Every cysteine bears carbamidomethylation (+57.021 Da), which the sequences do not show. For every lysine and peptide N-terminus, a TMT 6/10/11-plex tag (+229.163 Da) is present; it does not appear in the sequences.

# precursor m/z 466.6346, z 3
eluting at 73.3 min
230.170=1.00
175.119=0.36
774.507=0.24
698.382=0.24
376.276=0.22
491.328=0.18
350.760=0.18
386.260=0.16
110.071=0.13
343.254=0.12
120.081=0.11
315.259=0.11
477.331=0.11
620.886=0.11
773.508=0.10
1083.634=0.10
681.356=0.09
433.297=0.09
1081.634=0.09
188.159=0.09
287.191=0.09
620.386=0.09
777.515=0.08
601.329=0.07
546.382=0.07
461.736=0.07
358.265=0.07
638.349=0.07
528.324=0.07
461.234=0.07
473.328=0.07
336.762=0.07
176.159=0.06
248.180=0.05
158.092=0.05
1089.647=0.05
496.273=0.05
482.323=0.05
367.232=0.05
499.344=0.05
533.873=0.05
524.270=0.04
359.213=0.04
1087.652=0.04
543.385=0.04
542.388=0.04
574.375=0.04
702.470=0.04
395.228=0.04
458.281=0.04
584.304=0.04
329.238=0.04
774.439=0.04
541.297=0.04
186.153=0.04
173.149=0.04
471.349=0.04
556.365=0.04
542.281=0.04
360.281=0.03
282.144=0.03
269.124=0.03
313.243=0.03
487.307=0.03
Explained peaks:
cleaved tag	230.170
y1	175.119
y6	698.382
b5(2+)	491.328
b2(2+)	350.760
b1	343.254
a1	315.259
y6-NH3	681.356
y5	601.329
y7(2+)	528.324
y1-NH3	158.092
b5-H2O(2+)	482.323
int. PPSIE	524.270
int. PPSI	395.228
y5-NH3	584.304
int. PPS	282.144
Assignment: IKPPSIER
Confidence: 99%
Molecular formula: C58[13C]8H114N14[15N]2O16 | Share of listed intensity explained: 44% | Precursor neutral mass: 1396.882 Da | Specificity: one end was not made by the enzyme

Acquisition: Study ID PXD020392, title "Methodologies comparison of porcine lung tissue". The sample originates from Sus scrofa domesticus. The sample: material: lung tissue; tmt mix: control and hydrogen sulfide inhalation lung samples; fraction: fraction 4. Peptides were generated by digestion with trypsin. Acquisition: HCD on Orbitrap Fusion Lumos.